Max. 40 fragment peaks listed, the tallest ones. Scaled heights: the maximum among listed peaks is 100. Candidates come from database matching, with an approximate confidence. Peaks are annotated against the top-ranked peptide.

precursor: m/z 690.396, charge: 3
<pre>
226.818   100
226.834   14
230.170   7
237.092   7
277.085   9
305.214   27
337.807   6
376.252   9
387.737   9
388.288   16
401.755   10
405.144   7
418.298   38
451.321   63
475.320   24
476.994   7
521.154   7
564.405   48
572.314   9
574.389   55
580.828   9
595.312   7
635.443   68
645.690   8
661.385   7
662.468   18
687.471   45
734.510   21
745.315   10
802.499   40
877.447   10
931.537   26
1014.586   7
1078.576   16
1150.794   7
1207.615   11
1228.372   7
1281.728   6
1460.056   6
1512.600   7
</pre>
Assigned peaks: {"y1 +K[TMTpro]": 451.321, "y2 +L": 564.405, "y3 +A": 635.443, "y4 +V": 734.510, "b1 +[TMTpro]-A": 376.252, "b2 +V": 475.320, "b3 +V": 574.389, "b4 +L": 687.471, "b5 +D": 802.499, "b6 +E": 931.537, "b7 +M[Oxidation]": 1078.576, "b8 +E": 1207.615, "b7-CH4SO": 1014.586, "int(EM[Oxidation])": 277.085, "int(M[Oxidation]EQ)": 405.144, "int(DEM[Oxidation]E)": 521.154, "whole tag": 305.214}
Rank 1: [TMTpro]-AVVLDEM[Oxidation]EQVALK[TMTpro]
Estimated confidence: 99%
Mods: a TMTpro tag on the N-terminus, oxidation on M7 and a TMTpro tag on K13
Elemental formula: C79[13C]14H159N17[15N]4O28S
Monoisotopic mass: 2068.1735 Da
Intensity explained: 60%
Protein's organism: Bdellovibrio bacteriovorus
Stretches of unproven order: none

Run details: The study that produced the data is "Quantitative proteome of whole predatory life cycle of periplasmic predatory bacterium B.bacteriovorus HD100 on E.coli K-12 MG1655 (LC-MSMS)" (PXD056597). The sample derives from Bdellovibrio bacteriovorus HD100. Experimental condition: strain: HD100 and K-12 MG1655; material: cell pellet; genotype: wild type; medium: Ca/HEPES buffer. The proteins underwent trypsin digestion. The mass spectrometer used for acquisition was Orbitrap Fusion Lumos.